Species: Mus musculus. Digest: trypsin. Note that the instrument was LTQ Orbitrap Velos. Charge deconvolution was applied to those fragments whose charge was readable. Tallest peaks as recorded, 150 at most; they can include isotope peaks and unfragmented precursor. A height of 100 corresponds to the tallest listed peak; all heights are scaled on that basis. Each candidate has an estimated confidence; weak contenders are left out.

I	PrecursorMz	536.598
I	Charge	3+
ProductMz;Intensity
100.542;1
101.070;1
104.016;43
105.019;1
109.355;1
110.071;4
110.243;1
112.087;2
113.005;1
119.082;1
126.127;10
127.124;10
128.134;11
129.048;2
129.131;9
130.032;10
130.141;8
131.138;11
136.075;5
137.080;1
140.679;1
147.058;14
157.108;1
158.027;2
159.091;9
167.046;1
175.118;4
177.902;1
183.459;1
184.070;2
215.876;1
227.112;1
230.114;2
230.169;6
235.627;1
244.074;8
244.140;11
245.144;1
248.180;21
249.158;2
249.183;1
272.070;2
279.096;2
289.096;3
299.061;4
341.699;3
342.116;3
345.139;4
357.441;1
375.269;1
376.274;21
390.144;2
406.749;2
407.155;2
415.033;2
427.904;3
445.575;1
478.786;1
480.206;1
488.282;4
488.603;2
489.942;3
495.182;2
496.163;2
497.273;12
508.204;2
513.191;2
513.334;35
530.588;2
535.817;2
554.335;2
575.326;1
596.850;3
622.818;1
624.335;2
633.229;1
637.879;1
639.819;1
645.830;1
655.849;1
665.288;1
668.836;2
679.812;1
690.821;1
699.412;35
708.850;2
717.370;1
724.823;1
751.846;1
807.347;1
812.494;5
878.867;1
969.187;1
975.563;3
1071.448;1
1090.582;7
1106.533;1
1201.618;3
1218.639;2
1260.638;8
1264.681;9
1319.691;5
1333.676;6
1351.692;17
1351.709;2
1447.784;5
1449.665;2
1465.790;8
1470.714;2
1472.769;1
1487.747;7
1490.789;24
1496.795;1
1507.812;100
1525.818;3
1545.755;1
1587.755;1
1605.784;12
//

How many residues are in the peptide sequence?
The peptide has 10 residues.

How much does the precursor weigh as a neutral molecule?
A neutral mass of 1606.772 Da follows from (m/z − 1.00728) × 3.

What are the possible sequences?
C(pam)NTQDYIWHK(tmt) (confidence 99%)

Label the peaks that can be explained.
376.274 y1, 513.334 y2, 699.412 y3, 812.494 y4, 406.749 y4^2, 975.563 y5, 488.282 y5^2, 1090.582 y6, 1218.639 y7, 1319.691 y8, 717.370 y9^2, 289.096 b2, 390.144 b3, 633.229 b5, 341.699 y3-NH3^2, 1201.618 y7-NH3, 708.850 y9-NH3^2, 272.070 b2-NH3, 147.058 a1, 345.139 TQD internal, 407.155 QDY internal, 508.204 TQDY internal, 101.070 immonium Q, 110.071 immonium H, 136.075 immonium Y, 159.091 immonium W, 230.169 tag ion, 126.127 reporter, 127.124 reporter, 128.134 reporter, 129.131 reporter, 130.141 reporter, 131.138 reporter, 137.080 immonium Y M+1

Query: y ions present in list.
y1, y2, y3, y4, y5, y6, y7, y8 and y9.

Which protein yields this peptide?
Chondroitin sulfate proteoglycan 5 (Cspg5, Q71M36), residues 399 to 408.

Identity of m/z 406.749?
The annotation at m/z 406.749 is y4^2, which stands for the last 4 residues (IWHK), charge 2+.